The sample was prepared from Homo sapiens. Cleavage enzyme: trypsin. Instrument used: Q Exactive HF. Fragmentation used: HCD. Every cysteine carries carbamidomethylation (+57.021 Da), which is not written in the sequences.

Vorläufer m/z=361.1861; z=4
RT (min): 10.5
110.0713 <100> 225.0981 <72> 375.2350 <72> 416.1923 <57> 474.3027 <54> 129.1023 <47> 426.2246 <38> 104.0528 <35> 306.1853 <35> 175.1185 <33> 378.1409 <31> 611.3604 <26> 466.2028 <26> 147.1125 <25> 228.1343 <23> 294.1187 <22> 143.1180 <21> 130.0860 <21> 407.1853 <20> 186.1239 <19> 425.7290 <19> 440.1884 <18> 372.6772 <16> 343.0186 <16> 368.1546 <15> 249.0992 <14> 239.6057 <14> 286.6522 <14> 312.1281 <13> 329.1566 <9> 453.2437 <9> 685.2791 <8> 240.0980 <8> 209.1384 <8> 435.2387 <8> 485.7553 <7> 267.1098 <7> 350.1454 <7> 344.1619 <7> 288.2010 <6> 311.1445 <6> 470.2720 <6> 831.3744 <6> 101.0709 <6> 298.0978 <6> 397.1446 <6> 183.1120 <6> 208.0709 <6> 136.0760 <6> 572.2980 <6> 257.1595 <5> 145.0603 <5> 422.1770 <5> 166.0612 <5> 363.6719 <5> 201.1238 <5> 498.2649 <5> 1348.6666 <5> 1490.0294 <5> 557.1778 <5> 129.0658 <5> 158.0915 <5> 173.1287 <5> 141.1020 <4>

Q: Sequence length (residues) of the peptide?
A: Number of residues: 14.

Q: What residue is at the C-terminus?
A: Lysine, i.e. K.

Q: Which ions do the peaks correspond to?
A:
- imm. H, 110.0713
- y1-H2O, 129.1023
- y1-NH3, 130.0860
- y1, 147.1125
- b2, 228.1343
- y4++, 286.6522
- y5++, 344.1619
- y6-H2O++, 363.6719
- y6++, 372.6772
- internal-SGDH, 397.1446
- y7-H2O++, 407.1853
- y7++, 416.1923
- y3, 435.2387
- a6, 470.2720
- b6, 498.2649
- y4, 572.2980
- y7, 831.3744

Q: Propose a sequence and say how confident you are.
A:
  INVGGGLSGDHCKK (0.99)